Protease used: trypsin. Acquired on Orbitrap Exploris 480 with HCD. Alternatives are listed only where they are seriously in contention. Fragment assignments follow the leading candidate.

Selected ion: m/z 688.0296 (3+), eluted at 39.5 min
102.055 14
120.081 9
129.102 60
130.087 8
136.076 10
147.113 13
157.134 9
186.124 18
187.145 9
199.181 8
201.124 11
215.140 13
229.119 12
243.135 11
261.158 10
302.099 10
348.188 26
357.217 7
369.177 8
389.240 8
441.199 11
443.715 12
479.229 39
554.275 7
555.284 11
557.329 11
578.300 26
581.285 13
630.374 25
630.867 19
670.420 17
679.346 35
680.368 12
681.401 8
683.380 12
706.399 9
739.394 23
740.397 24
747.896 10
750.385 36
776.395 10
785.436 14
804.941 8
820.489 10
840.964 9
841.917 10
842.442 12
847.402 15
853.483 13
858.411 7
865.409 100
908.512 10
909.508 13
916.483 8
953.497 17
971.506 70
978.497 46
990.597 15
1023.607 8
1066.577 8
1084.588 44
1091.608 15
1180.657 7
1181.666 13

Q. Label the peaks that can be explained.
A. {"y1 +K": 147.113, "y2 +N": 261.158, "y3 +S": 348.188, "y4 +M": 479.229, "y5 +V": 578.300, "y6 +T": 679.346, "y7 +A": 750.385, "y8 +D": 865.409, "y9 +I": 978.497, "b3 +DKI": 357.217, "b5 +SL": 557.329, "b6 +L": 670.420, "b7 +D": 785.436, "b9 +GE": 971.506, "b10 +I": 1084.588, "y1-H2O": 129.102, "y1-NH3": 130.087, "y8-H2O": 847.402, "b9-H2O": 953.497, "b10-H2O": 1066.577, "b11-NH3": 1180.657, "internal IS": 201.124, "internal EI-CO": 215.140, "internal LD": 229.119, "internal EI": 243.135, "internal DGE": 302.099, "imm(E)": 102.055}

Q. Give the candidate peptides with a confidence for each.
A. DKISLLDGEIIDATVMSNK (0.99)

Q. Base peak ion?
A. m/z 865.409 represents y8, namely the last 8 residues (DATVMSNK), charge 1+.

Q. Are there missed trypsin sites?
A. 1, on the C-terminal side of K2.

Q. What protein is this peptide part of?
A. Isocitrate dehydrogenase [NADP] (Celly_0015, F0RFA8, Cellulophaga lytica), residues 210 to 228.

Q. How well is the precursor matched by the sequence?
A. m/z (calc) = 688.0294; error = +0.3 ppm.